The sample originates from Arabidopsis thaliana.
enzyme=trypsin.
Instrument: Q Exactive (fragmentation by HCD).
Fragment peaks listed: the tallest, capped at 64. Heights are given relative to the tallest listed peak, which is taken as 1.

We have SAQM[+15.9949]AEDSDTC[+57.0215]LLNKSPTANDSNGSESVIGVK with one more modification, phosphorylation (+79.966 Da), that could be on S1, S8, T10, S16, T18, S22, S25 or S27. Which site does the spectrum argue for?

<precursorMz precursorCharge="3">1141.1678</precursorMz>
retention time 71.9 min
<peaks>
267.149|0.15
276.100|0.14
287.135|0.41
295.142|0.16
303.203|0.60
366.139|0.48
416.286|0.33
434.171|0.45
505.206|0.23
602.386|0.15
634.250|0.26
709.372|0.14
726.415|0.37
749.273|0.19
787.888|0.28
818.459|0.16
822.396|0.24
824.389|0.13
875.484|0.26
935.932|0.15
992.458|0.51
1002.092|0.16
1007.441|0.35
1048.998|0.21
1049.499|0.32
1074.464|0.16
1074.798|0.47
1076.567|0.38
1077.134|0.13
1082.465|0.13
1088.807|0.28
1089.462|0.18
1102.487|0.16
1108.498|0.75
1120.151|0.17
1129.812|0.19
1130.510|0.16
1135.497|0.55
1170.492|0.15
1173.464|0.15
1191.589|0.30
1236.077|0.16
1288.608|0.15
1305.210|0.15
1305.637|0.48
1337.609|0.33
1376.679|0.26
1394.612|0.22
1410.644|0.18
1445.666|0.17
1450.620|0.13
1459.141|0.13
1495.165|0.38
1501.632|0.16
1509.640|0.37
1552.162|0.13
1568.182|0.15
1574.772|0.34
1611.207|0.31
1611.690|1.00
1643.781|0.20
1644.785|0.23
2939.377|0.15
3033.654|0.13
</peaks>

The answer is S16, corresponding to SAQM[+15.9949]AEDSDTC[+57.0215]LLNKS[+79.9663]PTANDSNGSESVIGVK. Looking at y16^2 at 787.888 and y16 at 1574.772, the match is with S16, not with T18. Checked against y19^2 at 992.458 and y20^2 at 1048.998: S16 fits, no fit for T10. The ions y11 at 1076.567, y13 at 1305.637 and y16 at 1574.772 fit S16 and not S22.

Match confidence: 0.99
Interpreted peaks:
276.100	int. QM[+15.9949]
287.135	b3
303.203	y3
416.286	y4
434.171	b4
505.206	b5
602.386	y6
634.250	b6
749.273	b7
787.888	y16^2
818.459	y8
822.396	y17-H3PO4^2
875.484	y9
992.458	y19^2
1048.998	y20^2
1049.499	y20^2 13C
1076.567	y11
1108.498	precursor-H3PO4^3
1135.497	precursor-NH3^3
1173.464	b21^2
1191.589	y12
1236.077	y23^2
1288.608	y13-NH3
1305.637	y13
1376.679	y14
1394.612	y26^2
1445.666	y28-H3PO4^2
1450.620	y27-NH3^2
1459.141	y27^2
1568.182	y29^2
1574.772	y16
1643.781	y17-H3PO4
1644.785	y17-H3PO4 13C